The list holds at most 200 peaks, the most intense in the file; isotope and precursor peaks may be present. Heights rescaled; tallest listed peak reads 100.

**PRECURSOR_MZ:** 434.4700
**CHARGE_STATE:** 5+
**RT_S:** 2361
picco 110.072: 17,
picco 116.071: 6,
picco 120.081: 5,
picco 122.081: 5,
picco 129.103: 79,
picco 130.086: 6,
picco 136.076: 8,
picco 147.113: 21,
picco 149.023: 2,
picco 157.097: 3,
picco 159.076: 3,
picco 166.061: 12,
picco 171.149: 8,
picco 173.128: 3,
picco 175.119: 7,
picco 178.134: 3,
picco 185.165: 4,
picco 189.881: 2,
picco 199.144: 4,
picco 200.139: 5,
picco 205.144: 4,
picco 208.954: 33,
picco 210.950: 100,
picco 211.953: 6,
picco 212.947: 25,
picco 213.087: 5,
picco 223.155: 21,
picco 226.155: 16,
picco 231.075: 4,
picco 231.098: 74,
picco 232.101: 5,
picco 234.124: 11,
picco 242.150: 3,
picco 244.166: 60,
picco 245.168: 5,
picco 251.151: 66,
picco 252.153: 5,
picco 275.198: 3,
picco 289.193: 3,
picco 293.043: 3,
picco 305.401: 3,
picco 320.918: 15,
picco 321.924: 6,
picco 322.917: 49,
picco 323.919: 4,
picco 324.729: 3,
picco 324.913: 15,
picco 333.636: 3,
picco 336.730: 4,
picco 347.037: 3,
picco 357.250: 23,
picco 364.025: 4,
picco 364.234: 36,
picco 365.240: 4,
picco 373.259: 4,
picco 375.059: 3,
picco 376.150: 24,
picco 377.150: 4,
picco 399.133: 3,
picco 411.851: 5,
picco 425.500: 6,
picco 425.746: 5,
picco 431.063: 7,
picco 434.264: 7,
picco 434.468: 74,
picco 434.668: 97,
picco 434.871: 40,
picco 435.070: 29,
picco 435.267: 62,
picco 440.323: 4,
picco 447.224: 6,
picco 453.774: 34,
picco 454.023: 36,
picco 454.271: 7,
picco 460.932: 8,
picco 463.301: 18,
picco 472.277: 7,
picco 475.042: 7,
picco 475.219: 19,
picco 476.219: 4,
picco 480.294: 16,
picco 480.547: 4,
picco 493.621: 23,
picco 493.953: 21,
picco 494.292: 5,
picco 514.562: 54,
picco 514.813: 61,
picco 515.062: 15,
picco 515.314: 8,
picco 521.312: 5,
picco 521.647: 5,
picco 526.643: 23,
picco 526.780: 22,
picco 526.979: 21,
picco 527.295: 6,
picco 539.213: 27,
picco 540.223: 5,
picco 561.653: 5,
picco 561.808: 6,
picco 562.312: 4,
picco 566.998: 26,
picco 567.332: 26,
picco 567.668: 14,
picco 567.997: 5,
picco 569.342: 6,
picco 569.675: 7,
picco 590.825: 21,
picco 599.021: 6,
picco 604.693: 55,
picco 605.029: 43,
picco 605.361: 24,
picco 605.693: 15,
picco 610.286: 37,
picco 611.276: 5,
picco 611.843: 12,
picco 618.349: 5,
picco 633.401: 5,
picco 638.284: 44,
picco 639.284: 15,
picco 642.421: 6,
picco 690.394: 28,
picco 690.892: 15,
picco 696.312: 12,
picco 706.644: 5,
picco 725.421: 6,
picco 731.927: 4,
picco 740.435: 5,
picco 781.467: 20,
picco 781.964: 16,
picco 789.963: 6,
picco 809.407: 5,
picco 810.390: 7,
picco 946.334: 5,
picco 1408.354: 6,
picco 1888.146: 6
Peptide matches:
#1 LHIVKVVAKKYRNFDIPK (confidence 90%)
PTMs: none
Elemental formula: C103H170N28O23
Precursor mass error: +6.6 ppm
Share of listed intensity explained: 45%
From protein: Chloride intracellular channel protein 4 (CLIC4, Q9Y696)
Residues: 195-212
Observed mass: 2167.314 Da
Stretches of unproven order: A8-K9, Y11-F14
Fragment matches:
immonium H: 110.072
immonium F: 120.081
y1-H2O: 129.103
y1-NH3: 130.086
immonium Y: 136.076
y1: 147.113
a2: 223.155
y2-H2O: 226.155
y2: 244.166
y2 isotope: 245.168
b2: 251.151
b2 isotope: 252.153
b6-H2O++: 336.730
y3: 357.250
b3: 364.234
b3 isotope: 365.240
y17^5: 411.851
prec-NH3^5: 431.063
prec^5: 434.468
prec^5 isotope: 434.668
prec^5 2nd isotope: 434.871
prec^5 3rd isotope: 435.070
int(IVKV): 440.323
b4: 463.301
y4: 472.277
y12+++: 493.621
y12+++ isotope: 493.953
y12+++ 2nd isotope: 494.292
y13+++: 526.643
y8++: 526.780
y13+++ isotope: 526.979
int(KYRN): 562.312
y14+++: 569.342
y14+++ isotope: 569.675
y9++: 590.825
b15+++: 604.693
b15+++ isotope: 605.029
b15+++ 2nd isotope: 605.361
b15+++ 3rd isotope: 605.693
y11++: 690.394
y11++ isotope: 690.892

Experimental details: This sample is of Homo sapiens origin. For digestion, trypsin was used. These are HCD spectra.